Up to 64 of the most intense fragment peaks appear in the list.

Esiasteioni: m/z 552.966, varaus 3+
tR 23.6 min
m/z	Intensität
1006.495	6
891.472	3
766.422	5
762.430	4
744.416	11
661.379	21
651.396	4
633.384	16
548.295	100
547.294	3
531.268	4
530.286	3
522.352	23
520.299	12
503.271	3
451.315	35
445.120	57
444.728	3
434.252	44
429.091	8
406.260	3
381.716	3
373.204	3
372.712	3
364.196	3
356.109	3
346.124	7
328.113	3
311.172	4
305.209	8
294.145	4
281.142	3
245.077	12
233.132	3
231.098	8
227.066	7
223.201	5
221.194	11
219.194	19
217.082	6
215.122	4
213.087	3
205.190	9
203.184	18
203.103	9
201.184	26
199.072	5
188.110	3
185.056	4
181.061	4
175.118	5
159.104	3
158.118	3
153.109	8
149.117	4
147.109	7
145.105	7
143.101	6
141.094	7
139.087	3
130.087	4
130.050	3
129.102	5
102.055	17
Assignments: 451.32 is y1; 522.35 is y2; 651.40 is y3; 766.42 is y4; 434.25 is b1; 548.30 is b2; 661.38 is b3; 762.43 is b4; 891.47 is b5; 1006.50 is b6; 530.29 is b2-H2O; 531.27 is b2-NH3; 744.42 is b4-H2O; 406.26 is a1; 520.30 is a2; 633.38 is a3; 547.29 is p-NH3³⁺; 203.10 is TE-CO internal; 213.09 is TE-H2O internal; 217.08 is ED-CO internal; 227.07 is ED-H2O internal; 231.10 is TE internal; 245.08 is ED internal; 328.11 is TED-H2O internal; 346.12 is TED internal; 102.06 is E immonium; 305.21 is tag ion
Proposed peptide: (+304.21)-ENITEDEAK(+304.21) (high, 99%)
Mods: an iTRAQ 8-plex tag on the N-terminus and an iTRAQ 8-plex tag on K9
Bonds covered: 8 of 8
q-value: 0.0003
Protein match: BRO1 domain-containing protein BROX (Brox, Q4V8K5)
Residues: 133-141

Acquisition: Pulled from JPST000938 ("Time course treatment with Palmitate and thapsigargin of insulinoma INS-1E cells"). The material is from Rattus rattus. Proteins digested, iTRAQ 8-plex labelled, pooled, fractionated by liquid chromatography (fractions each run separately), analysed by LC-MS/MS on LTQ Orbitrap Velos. Sample conditions: material: INS-1E insulinoma cells; strain: INS-1E. The sample was digested using trypsin. Data were collected with HCD fragmentation on LTQ Orbitrap Velos.